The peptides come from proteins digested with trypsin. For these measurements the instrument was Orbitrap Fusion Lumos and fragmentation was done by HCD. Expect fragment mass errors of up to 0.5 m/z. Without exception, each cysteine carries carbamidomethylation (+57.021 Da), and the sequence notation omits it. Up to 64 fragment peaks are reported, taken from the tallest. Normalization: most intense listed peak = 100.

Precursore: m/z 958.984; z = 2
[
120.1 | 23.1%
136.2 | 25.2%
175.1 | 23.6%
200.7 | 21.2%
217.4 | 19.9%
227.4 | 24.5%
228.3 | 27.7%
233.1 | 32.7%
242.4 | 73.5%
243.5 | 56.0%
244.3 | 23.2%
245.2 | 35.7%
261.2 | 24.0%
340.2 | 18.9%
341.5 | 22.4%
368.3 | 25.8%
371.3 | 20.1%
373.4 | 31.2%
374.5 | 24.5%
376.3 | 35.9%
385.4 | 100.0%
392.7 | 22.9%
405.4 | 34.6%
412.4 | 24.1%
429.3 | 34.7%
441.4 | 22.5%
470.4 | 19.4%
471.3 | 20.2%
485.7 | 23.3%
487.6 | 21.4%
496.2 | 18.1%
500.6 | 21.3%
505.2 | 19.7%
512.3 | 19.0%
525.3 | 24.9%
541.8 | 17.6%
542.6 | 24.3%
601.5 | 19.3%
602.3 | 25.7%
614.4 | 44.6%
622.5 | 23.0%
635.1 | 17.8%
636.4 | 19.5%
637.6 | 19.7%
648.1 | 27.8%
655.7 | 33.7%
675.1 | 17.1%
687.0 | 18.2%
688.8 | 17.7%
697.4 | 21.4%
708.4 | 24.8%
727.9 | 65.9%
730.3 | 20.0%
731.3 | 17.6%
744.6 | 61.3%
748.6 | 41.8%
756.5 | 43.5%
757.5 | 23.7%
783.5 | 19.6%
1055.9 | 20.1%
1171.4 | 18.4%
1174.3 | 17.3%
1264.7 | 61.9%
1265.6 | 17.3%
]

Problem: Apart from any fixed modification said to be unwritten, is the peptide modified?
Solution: Negative.

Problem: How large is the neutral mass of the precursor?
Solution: 1915.953 Da, obtained as 2 × (m/z − 1.00728).

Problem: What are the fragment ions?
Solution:
385.4	y3 +PLR
614.4	y5 +ND
261.2	b2 +IF
376.3	b3 +D
748.6	b6 +EEN
368.3	y3-NH3
120.1	Imm-F

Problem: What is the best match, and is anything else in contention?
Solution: {"IFDEENILSELNDPLR": "99%"}